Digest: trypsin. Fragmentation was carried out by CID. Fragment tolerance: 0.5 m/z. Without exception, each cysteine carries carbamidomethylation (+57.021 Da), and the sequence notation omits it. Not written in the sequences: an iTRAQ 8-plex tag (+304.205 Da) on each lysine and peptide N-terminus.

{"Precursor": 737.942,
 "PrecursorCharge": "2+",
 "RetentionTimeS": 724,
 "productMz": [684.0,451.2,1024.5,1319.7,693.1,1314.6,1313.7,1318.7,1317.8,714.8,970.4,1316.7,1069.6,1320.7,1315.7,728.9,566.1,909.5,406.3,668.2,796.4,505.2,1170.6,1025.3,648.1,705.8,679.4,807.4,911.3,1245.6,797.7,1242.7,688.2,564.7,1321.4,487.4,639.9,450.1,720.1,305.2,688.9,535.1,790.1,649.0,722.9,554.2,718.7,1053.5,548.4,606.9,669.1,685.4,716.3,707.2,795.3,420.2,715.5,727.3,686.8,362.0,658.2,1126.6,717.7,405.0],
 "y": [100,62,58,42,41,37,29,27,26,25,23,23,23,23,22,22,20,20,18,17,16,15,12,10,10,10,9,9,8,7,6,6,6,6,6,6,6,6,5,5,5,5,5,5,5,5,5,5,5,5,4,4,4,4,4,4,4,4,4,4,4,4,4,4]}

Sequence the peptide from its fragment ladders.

The precursor ion at m/z 737.942 carries charge 2+, so its neutral mass is 1473.869 Da.

y ions in order from the C-terminus, measured from water plus a proton (19.018):
y1 451.2: +432.2 = K(+304.21)
y2 566.1: +114.9 = D
y3 679.4: +113.3 = L/I
y4 807.4: +128.0 = Q
y5 970.4: +163.0 = Y
y6 1069.6: +99.2 = V
From the last y ion to the intact peptide (MH+): 405.3 = T with the terminal +304.21

Start at 1.007 (a proton) and follow the b series from the N-terminus:
b1 406.3: +405.3 = T with the terminal +304.21
b2 505.2: +98.9 = V
b3 668.2: +163.0 = Y
b4 796.4: +128.2 = Q
b5 909.5: +113.1 = L/I
b6 1024.5: +115.0 = D
Step from the final b ion to the whole peptide (MH+ - H2O): 432.4 = K(+304.21)

The assignment is TVYQIDK, and calculation gives its mass as 1473.865 Da. Note that the steps do not separate L from I.

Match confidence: 99%
Matched peaks:
451.2 → y1
1024.5 → b6
970.4 → y5
1069.6 → y6
728.9 → parent-H2O++
566.1 → y2
909.5 → b5
406.3 → b1
668.2 → b3
796.4 → b4
505.2 → b2
1025.3 → b6 isotope
679.4 → y3
807.4 → y4
487.4 → b2-H2O
669.1 → b3 isotope